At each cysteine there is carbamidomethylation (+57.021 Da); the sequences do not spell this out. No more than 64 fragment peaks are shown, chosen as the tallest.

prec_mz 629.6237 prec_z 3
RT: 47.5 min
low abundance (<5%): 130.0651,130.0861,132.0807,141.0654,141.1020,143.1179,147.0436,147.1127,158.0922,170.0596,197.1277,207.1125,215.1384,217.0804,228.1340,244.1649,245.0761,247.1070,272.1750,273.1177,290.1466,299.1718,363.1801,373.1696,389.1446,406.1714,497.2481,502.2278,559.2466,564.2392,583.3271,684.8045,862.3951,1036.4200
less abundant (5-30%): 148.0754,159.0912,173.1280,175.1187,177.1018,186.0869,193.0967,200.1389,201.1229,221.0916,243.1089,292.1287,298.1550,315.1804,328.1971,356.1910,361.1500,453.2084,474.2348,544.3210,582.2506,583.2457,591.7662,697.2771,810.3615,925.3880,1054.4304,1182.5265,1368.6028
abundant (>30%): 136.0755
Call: YGANLWKEDIDEYDR
Confidence in the match: 0.99
Other contenders: none in contention
Mods: none | Chemical formula: C84H119N21O29 | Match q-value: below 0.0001 | Order not fixed by the main ion series: none
Marked peaks: 136.0755 Imm-Y, 158.0922 y1-NH3, 159.0912 Imm-W, 175.1187 y1, 186.0869 int. AN, 193.0967 a2, 200.1389 int. NL-CO, 217.0804 int. ED-CO, 221.0916 b2, 228.1340 int. NL, 243.1089 int. GAN, 245.0761 int. ED, 273.1177 y2-NH3, 290.1466 y2, 292.1287 b3, 299.1718 int. ANL, 315.1804 int. WK, 356.1910 int. GANL, 373.1696 int. KED, 389.1446 b4-NH3, 406.1714 b4, 453.2084 y3, 502.2278 b5-NH3, 559.2466 int. WKED, 564.2392 y4-H2O, 582.2506 y4, 591.7662 y9++, 684.8045 y10++, 697.2771 y5, 810.3615 y6, 862.3951 y14++, 925.3880 y7, 1036.4200 y8-H2O, 1054.4304 y8, 1182.5265 y9, 1368.6028 y10

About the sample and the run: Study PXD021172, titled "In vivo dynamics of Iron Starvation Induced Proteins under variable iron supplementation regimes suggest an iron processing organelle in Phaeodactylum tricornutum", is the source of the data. The material is from Phaeodactylum tricornutum. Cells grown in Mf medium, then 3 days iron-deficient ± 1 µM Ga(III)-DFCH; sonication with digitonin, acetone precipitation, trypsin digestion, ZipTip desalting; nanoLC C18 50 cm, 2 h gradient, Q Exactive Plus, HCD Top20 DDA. The sample: material: cells. Digestion enzyme: trypsin. Recorded on Q Exactive Plus.